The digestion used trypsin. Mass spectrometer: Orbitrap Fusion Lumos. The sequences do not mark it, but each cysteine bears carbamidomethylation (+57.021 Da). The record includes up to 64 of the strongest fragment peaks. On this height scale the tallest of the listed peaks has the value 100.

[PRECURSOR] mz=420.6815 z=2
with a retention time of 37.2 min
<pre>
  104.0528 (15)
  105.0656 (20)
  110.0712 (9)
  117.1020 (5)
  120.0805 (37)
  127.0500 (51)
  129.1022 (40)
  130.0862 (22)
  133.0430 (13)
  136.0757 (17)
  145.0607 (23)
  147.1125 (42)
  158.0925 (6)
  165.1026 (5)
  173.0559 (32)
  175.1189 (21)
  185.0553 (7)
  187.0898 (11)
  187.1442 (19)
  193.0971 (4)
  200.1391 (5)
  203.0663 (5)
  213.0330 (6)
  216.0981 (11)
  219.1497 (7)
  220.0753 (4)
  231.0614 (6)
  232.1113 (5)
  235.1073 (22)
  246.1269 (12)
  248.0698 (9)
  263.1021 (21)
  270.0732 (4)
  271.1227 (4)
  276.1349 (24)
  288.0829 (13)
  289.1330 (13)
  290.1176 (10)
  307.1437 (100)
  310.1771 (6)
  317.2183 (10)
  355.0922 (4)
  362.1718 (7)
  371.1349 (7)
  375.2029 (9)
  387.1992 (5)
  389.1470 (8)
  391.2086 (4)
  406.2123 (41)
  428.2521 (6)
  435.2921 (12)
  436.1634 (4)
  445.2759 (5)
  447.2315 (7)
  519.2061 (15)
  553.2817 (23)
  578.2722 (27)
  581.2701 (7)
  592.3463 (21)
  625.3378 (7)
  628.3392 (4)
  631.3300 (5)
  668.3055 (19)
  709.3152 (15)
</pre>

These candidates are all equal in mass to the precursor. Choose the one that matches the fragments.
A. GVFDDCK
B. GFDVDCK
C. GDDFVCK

GDDFVCK, option C. Totals of matched b and y ions: 2 for A, 2 for B and 7 for C.

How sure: 99%
Interpreted peaks:
147.1125 y1
307.1437 y2
406.2123 y3
553.2817 y4
668.3055 y5
173.0559 b2
288.0829 b3
129.1022 y1-H2O
130.0862 y1-NH3
289.1330 y2-H2O
290.1176 y2-NH3
270.0732 b3-H2O
145.0607 a2
362.1718 internal DFV
120.0805 imm. F
133.0430 imm. C(cam)